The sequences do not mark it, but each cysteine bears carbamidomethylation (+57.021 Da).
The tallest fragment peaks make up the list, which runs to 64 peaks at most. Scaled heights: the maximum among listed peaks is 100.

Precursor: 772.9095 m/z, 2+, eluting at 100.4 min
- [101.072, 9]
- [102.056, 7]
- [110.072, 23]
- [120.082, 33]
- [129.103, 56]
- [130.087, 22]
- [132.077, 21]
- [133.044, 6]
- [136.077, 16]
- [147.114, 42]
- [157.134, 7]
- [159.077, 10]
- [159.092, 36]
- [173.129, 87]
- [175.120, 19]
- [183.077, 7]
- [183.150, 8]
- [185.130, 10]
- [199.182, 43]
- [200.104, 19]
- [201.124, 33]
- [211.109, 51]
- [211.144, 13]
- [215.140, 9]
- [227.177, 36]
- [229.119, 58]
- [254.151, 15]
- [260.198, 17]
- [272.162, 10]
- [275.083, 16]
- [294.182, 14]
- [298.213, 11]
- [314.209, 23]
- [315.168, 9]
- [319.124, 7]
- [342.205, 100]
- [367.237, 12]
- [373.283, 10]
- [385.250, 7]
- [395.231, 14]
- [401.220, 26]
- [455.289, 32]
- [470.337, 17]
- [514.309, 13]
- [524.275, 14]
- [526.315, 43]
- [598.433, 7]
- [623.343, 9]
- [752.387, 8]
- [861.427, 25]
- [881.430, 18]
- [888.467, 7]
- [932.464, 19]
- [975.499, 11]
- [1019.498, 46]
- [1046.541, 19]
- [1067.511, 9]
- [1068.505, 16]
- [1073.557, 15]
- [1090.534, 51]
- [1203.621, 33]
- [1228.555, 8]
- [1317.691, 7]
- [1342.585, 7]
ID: (ac)-SVILASAGYDHTIR, 99%
Calculated monoisotopic mass: 1543.7995 Da; Error: +3.2 ppm; Explained intensity: 49%; Backbone bonds with an ion: 7 of 13; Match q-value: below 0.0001; Protein match: Target of rapamycin complex subunit LST8 (CAALFM_CR06090WA, Q59V90); Protein positions: 2-15; Organism: Candida albicans; Precursor neutral mass: 1543.804 Da; Residues whose order the peaks leave open: S1-V2, A5-S6, G8-D10, H11-I13
Peak labels: 342.205 = b3; 229.119 = b2; 1090.534 = y10; 211.109 = b2-H2O; 199.182 = int. IL-CO; 526.315 = y4; 227.177 = int. IL; 201.124 = a2; 1203.621 = y11; 455.289 = b4; 861.427 = y7; 110.072 = H immonium; 314.209 = a3; 932.464 = y8; 175.120 = y1; 136.077 = Y immonium; 254.151 = int. LAS-H2O; 298.213 = int. ILA; 159.077 = int. AS; 272.162 = int. LAS; 185.130 = int. LA; 215.140 = int. TI; 157.134 = int. LA-CO; 102.056 = a1; 385.250 = int. ILAS
Apparently also in the isolation window: SLNCWEEVETFK [z=2] - 147.114 = y1; 294.182 = y2; 315.168 = b3; 395.231 = y3; 524.275 = y4; 623.343 = y5; 752.387 = y6; 881.430 = y7; 1067.511 = y8

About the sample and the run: The material is from Candida albicans. Sample conditions: material: isolated mitochondria; extract: FASP trypsin digest. enzyme=trypsin. Mass spectrometer: LTQ Orbitrap Elite. Fragmentation method: HCD.